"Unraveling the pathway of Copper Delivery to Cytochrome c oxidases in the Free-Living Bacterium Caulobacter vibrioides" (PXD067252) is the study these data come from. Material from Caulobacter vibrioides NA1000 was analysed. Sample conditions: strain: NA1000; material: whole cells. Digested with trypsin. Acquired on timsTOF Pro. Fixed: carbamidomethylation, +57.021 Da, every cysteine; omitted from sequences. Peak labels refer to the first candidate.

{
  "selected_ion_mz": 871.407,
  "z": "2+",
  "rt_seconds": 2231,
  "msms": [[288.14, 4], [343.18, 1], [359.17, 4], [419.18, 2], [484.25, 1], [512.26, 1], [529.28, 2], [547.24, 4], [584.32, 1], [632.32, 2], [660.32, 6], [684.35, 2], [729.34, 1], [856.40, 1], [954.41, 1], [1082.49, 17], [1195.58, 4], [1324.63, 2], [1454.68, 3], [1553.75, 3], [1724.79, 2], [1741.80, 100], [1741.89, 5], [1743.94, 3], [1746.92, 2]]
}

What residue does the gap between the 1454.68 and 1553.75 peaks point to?
The match is valine (V): gap 99.07, residue mass 99.07.

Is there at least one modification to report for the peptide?
No, there is none to report.

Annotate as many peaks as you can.
684.35 is y5, 856.40 is y7 +GD, 1082.49 is y9 +PE, 1195.58 is y10 +L, 1454.68 is y12 +MQ, 1553.75 is y13 +V, 288.14 is b3 +GMV, 419.18 is b4 +M, 547.24 is b5 +Q, 660.32 is b6 +L, 632.32 is a6, 1741.80 is precursor, 359.17 is internal VMQ

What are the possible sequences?
GMVMQLPEGDRYSMK [near certain, 99%]

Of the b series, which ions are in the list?
b3, b4, b5 and b6.

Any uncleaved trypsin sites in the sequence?
1: after R11.

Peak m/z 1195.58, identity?
Peak m/z 1195.58 -> y10: the last 10 residues (LPEGDRYSMK), charge 1+.